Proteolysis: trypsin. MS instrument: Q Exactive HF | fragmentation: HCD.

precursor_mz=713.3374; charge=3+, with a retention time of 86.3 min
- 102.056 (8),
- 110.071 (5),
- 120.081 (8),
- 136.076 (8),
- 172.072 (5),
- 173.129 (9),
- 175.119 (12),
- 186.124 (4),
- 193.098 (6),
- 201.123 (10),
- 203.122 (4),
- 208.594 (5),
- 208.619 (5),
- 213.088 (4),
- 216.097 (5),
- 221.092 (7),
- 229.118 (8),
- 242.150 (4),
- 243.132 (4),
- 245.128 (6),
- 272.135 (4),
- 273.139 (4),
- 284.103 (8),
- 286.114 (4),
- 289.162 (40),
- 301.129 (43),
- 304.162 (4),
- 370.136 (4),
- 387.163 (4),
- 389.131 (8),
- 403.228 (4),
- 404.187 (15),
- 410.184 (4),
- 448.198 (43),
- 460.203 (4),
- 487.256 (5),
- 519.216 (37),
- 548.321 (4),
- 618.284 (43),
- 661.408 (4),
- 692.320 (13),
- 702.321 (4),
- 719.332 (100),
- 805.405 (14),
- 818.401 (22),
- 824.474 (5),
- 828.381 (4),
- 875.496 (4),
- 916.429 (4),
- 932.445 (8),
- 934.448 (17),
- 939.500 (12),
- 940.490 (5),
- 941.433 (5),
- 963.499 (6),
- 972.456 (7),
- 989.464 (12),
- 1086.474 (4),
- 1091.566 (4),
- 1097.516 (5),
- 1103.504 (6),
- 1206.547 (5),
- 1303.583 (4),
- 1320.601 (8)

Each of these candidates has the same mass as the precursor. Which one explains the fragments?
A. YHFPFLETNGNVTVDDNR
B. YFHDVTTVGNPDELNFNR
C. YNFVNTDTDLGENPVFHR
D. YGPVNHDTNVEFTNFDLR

Option A: YHFPFLETNGNVTVDDNR. Matched fragment ions of the b and y series: 16 for A, 3 for B, 1 for C and 4 for D.

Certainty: 99%
Matched peaks:
719.332 y6
448.198 b3
618.284 y5
301.129 b2
289.162 y2
519.216 y4
818.401 y7
934.448 b7
404.187 y3
805.405 b6
692.320 b5
175.119 y1
989.464 y9
201.123 int(VT)
173.129 int(VT-CO)
136.076 immonium Y
1320.601 b11
120.081 immonium F
102.056 immonium E
932.445 y8
245.128 int(FP)
1103.504 y10
216.097 int(TN)
172.072 int(NG)
487.256 int(PFLE)
110.071 immonium H
243.132 int(LE)
1086.474 y10-NH3
387.163 y3-NH3
272.135 y2-NH3
1303.583 b11-NH3
286.114 int(NGN)
916.429 b7-H2O